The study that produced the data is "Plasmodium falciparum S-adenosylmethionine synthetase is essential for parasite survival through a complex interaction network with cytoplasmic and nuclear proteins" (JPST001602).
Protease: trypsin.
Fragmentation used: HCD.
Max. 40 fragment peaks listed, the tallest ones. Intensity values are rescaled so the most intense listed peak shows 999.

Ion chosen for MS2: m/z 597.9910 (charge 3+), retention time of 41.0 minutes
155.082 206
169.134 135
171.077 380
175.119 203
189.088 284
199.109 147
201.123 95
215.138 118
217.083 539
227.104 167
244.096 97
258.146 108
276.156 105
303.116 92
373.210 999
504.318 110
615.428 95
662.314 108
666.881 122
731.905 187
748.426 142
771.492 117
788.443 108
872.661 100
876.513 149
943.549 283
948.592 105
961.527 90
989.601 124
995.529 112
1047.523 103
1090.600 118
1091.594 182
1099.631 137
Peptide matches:
1. TDLMENVIKYVIPEK (99%)
Modified residues: none
Theoretical neutral mass: 1790.9488 Da
Precursor error: +1.3 ppm
Explained intensity: 53%
Bond coverage: 7 of 14
Stretches of unproven order: T1-D2, M4-V7, Y10-I12, E14-K15
Fragment annotation: {"a2": 189.088, "int PE-CO": 199.109, "b2": 217.083, "int PE": 227.104, "int EN": 244.096, "y2-H2O": 258.146, "y2": 276.156, "y3": 373.210, "int VIKY": 504.318, "y12 2+": 731.905, "y6": 748.426, "y13 2+": 788.443, "y7": 876.513, "y8": 989.601}